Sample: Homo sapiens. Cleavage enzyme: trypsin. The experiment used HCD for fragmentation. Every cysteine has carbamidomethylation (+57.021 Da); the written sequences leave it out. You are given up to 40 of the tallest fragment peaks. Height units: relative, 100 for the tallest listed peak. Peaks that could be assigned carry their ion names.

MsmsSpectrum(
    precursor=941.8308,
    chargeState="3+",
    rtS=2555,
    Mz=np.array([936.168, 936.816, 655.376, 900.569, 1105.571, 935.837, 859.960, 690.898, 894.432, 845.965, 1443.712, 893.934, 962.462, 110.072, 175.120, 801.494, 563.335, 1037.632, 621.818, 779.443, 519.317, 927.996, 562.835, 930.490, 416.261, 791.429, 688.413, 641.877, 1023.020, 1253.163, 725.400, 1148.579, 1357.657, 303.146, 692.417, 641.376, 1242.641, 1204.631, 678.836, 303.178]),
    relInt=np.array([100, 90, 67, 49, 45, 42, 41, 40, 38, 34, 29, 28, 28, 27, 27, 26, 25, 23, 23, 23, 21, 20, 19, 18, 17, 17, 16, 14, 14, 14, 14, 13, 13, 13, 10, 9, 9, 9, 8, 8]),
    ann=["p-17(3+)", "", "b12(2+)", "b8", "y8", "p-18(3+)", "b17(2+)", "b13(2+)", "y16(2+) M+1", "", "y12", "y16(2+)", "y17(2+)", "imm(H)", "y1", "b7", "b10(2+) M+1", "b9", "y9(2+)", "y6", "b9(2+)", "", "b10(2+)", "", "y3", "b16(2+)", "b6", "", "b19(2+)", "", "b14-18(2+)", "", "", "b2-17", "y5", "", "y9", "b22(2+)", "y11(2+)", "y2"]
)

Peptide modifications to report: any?
No, none to report.

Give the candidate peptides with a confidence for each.
1. YRLVGVLVHSGQASGGHYYSYIIQR - 99%

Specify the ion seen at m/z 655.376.
m/z 655.376 is assigned as b12(2+), that is, the first 12 residues (YRLVGVLVHSGQ), charge 2+.

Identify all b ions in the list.
b6, b7, b8, b9, b10, b12, b13, b16, b17, b19 and b22.